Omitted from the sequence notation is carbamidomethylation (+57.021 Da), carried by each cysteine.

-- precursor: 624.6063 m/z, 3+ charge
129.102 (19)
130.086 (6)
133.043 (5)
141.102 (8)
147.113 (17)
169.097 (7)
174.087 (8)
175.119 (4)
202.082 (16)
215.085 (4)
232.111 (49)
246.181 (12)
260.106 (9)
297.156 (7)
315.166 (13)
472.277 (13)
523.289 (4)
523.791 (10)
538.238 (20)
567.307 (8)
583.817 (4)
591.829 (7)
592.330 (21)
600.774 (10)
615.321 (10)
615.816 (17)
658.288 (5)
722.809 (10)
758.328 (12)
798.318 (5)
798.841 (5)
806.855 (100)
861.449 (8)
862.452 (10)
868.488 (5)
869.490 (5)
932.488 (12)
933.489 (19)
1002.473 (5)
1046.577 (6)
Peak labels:
175.119,y1 +R
600.774,y10^2+
658.288,y11^2+ +D
722.809,y12^2+ +E
758.328,y13^2+ +A
806.855,y14^2+ +P
538.238,y14^3+
260.106,b2 +CV
133.043,a1
232.111,a2
Peptide call: CVPAEDSESNYGTMRR [90%]
Modifications: only the fixed ones; Chemical formula: C74H118N24O29S2; Explained intensity: 44%
Probable second peptide in the scan: NSLANM[+15.9949]KPEVK, 2+, precursor 623.83. Ions: y1 147.113, b2 202.082, y2 246.181, b3 315.166, y4 472.277, y7 861.449, y8 932.488

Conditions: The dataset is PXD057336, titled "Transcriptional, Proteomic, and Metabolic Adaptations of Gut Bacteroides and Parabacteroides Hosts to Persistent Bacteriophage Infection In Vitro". Protein cleavage by trypsin. Recorded with HCD fragmentation (instrument: Orbitrap Exploris 480).